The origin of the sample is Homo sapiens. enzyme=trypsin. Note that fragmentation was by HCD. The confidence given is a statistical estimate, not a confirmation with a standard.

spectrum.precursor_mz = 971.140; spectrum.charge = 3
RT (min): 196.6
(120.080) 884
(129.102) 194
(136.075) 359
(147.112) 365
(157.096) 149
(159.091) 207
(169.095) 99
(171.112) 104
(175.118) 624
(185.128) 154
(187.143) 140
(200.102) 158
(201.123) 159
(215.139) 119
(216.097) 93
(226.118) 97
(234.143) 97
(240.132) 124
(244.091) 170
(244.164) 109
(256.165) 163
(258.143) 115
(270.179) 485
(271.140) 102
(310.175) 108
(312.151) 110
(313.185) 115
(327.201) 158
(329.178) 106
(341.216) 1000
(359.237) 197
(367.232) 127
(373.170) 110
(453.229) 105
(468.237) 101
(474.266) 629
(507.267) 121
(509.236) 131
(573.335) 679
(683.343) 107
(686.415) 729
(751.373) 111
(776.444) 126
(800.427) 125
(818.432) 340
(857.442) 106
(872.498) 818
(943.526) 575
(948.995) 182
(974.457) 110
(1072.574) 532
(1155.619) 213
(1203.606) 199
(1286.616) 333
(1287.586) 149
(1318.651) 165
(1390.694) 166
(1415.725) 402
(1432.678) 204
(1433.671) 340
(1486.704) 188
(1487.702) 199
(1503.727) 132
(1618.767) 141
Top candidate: LAQAASLYQFQADANDMEAWLVDALR at M+1
Confidence: highly likely
Chemical formula: C129H196N34O41S
Calculated monoisotopic mass: 2909.4018 Da
Backbone bonds with an ion: 16 of 25
Protein: Spectrin beta chain, non-erythrocytic 2 (SPTBN2, O15020)
Location: 743-768
Organism: Homo sapiens
Measured neutral mass: 2910.398 Da (M+1 peak)
Identified fragments: 120.080 imm. F | 136.075 imm. Y | 159.091 imm. W | 175.118 y1 | 185.128 b2 | 200.102 internal AQ | 201.123 internal SL | 271.140 internal AQA | 313.185 b3 | 359.237 y3 | 474.266 y4 | 573.335 y5 | 686.415 y6 | 800.427 b8-H2O | 818.432 b8 | 872.498 y7 | 943.526 y8 | 974.457 y17-NH3++ | 1072.574 y9 | 1203.606 y10 | 1318.651 y11 | 1432.678 y12 | 1433.671 y12 M+1 | 1486.704 y13-NH3 | 1487.702 y13-NH3 M+1 | 1503.727 y13 | 1618.767 y14